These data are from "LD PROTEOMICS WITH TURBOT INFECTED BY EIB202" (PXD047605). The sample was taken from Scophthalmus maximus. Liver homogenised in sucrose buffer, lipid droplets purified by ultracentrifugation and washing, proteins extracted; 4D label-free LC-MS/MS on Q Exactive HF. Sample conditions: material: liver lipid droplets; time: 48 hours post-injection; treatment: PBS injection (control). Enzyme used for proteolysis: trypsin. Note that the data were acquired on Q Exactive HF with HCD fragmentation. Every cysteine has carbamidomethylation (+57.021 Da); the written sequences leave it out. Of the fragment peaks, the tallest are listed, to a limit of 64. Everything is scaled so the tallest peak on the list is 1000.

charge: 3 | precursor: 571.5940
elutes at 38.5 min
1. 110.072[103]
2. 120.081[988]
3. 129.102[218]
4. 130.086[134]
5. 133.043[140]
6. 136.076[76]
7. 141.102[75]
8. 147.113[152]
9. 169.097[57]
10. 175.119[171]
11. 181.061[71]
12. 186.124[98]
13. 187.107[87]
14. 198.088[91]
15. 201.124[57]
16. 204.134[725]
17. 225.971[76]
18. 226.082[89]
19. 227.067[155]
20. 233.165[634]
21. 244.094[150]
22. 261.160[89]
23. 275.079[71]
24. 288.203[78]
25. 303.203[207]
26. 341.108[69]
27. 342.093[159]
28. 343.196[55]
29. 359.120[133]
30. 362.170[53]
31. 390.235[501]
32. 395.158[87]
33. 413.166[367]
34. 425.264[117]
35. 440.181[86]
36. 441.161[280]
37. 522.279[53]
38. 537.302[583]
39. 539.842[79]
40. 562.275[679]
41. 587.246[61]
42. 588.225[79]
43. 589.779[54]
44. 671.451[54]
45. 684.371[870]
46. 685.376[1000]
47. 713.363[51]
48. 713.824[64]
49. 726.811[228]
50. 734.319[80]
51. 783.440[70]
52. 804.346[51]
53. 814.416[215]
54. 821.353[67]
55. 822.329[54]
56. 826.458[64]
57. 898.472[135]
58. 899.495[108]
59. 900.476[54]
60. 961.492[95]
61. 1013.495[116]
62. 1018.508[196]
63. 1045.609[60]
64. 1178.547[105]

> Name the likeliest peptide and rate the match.
#1 FIGGCCGFEPYHIR 99%

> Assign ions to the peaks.
imm(H): 110.072
imm(F): 120.081
imm(C(cam)): 133.043
imm(Y): 136.076
y1: 175.119
a2: 233.165
b2: 261.160
internal GGC: 275.079
y2: 288.203
y5++: 343.196
y3: 425.264
y9++: 589.779
y5: 685.376
y12++: 726.811
y6: 814.416
y7: 961.492
y8: 1018.508
y9: 1178.547

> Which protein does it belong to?
Hcy-binding domain-containing protein (F2P81_014124, A0A6A4SPI2), residues 288 to 301 (shared; other genes: 3).

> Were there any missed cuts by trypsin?
No missed sites.

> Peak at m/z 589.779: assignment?
The signal at m/z 589.779 corresponds to y9++, namely the last 9 residues (CGFEPYHIR), charge 2+.

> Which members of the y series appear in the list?
y1, y2, y3, y5, y6, y7, y8, y9 and y12.